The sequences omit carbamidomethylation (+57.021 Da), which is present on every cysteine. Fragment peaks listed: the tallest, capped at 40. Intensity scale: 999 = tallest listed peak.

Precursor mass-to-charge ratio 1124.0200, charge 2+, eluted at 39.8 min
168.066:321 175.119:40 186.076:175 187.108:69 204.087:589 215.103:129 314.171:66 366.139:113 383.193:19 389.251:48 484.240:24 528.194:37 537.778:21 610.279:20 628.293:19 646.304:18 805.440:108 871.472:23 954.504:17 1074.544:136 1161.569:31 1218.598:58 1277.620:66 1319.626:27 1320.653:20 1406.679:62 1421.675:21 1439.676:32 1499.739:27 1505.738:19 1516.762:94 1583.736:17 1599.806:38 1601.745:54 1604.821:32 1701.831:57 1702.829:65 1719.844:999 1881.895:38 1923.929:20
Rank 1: DVVSTGSPGDN[Glycan:HexNAc2Hex2]VTIR - probable, 90%
Mods: an N-glycan of composition HexNAc2Hex2 on N11 | Molecular formula: C90H151N21O45 | Theoretical neutral mass: 2246.0173 Da | Bonds covered: 5 of 14 | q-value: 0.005 | From protein: laccase (lac1, Q1W6B1) | Protein positions: 444-458
Marked peaks:
m/z 168.066: oxonium HexNAc-2H2O
m/z 175.119: y1
m/z 186.076: oxonium HexNAc-H2O
m/z 187.108: a2
m/z 204.087: oxonium HexNAc
m/z 215.103: b2
m/z 314.171: b3
m/z 366.139: oxonium HexHexNAc
m/z 383.193: b4-H2O
m/z 389.251: y3
m/z 484.240: b5-H2O
m/z 528.194: oxonium Hex2HexNAc
m/z 628.293: b7-H2O
m/z 646.304: b7
m/z 871.472: y8
m/z 1516.762: Y0
m/z 1719.844: Y1

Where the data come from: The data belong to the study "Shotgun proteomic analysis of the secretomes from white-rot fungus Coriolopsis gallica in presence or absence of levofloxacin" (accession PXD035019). Sample: Coriolopsis gallica. The study tests whether the white-rot fungus Coriolopsis gallica degrades the fluoroquinolone antibiotic levofloxacin and which secreted enzymes may be involved. Secretomes of liquid cultures grown with or without levofloxacin (biological triplicates) were compared by shotgun proteomics. Experimental condition: strain: CLBE55 (BRFM 3473); material: culture supernatant (secretome); medium: M7 medium with 300 µM CuSO4. The sample was digested using trypsin. Mass spectrometer used: Q Exactive HF.